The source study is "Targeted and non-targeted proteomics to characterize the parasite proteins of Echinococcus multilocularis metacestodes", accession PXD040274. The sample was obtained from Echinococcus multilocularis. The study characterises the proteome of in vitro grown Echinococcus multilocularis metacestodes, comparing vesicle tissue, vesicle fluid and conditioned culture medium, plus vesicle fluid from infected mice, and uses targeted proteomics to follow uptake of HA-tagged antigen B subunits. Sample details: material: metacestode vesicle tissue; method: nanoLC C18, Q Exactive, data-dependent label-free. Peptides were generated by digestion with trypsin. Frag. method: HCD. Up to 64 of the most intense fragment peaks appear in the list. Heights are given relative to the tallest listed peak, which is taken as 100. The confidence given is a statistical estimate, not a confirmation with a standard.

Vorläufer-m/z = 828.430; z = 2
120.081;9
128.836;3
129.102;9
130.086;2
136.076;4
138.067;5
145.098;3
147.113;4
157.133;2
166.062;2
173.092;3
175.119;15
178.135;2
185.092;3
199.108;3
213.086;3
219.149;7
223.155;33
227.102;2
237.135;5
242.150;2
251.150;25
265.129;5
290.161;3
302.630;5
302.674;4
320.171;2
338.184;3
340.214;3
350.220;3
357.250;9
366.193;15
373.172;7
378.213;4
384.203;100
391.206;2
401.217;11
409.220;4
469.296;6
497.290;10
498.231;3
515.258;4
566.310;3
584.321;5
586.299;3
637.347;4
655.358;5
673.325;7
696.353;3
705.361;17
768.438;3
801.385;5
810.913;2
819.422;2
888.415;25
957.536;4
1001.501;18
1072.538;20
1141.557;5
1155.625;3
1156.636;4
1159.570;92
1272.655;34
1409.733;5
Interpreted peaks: 175.119 -> y1, 401.217 -> y3, 515.258 -> y4, 586.299 -> y5, 673.325 -> y6, 801.385 -> y7, 888.415 -> y8, 1001.501 -> y9, 1072.538 -> y10, 1159.570 -> y11, 1272.655 -> y12, 705.361 -> y13++, 384.203 -> b3, 497.290 -> b4, 584.321 -> b5, 655.358 -> b6, 768.438 -> b7, 498.231 -> y4-NH3, 1141.557 -> y11-H2O, 696.353 -> y13-H2O++, 366.193 -> b3-H2O, 566.310 -> b5-H2O, 637.347 -> b6-H2O, 219.149 -> a2, 469.296 -> a4, 819.422 -> prec-H2O++, 199.108 -> PE-CO internal, 223.155 -> HI-CO internal, 227.102 -> PE internal, 237.135 -> VH internal, 251.150 -> HI internal, 320.171 -> HIS-H2O internal, 338.184 -> HIS internal, 350.220 -> VHI internal, 409.220 -> HISA internal, 120.081 -> imm(F)
First choice: FVHISALSQSANPER [confident]
PTMs: none; Calculated mass: 1654.8427 Da; Intensity explained: 83%; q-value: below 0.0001; Protein: NADH dehydrogenase [ubiquinone] 1 alpha subcomplex subunit 9, mitochondrial (EmuJ_000915700, A0A068YH34); Organism: Echinococcus multilocularis; Measured neutral mass: 1654.845 Da; Order taken from the database: F1-V2, P13-E14